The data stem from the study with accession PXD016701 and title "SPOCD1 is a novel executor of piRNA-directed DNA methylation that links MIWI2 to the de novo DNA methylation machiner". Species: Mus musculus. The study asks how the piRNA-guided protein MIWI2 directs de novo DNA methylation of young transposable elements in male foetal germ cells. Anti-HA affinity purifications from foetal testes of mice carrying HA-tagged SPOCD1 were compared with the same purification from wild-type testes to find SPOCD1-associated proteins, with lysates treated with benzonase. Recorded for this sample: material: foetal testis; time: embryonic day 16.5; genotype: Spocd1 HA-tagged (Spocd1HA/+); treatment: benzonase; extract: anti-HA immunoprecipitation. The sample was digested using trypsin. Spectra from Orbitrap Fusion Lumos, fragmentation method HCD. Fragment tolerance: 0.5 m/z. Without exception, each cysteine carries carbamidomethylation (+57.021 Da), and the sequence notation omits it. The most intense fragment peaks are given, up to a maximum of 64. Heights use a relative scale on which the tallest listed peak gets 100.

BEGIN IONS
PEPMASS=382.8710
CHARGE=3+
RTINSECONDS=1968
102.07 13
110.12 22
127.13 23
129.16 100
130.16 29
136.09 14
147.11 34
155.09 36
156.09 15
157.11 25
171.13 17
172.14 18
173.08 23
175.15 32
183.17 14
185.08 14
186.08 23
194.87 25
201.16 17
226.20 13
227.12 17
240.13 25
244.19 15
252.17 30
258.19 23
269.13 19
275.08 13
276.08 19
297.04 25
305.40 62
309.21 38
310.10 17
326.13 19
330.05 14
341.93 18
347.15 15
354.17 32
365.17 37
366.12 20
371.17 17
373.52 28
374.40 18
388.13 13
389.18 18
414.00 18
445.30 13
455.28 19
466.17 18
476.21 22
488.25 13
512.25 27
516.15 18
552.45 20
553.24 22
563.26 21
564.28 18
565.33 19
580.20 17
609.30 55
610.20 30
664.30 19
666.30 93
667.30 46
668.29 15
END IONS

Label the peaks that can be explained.
b2^2 or y1-H2O at 129.16, y1 at 147.11, b2-NH3 at 240.13, y2 at 276.08, a3 at 326.13, b3 at 354.17, y3 at 389.18, y4 at 476.21, y5 at 563.26, y6 at 664.30

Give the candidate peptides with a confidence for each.
QKPETSSLEK (confidence 99%)

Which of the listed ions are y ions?
y1, y2, y3, y4, y5 and y6.

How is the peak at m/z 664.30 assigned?
The m/z 664.30 peak is y6, meaning the last 6 residues (TSSLEK), charge 1+.

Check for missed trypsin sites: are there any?
It has none.

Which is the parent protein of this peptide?
Spindle and centriole-associated protein 1 (Spice1, Q8C804), residues 79 to 88.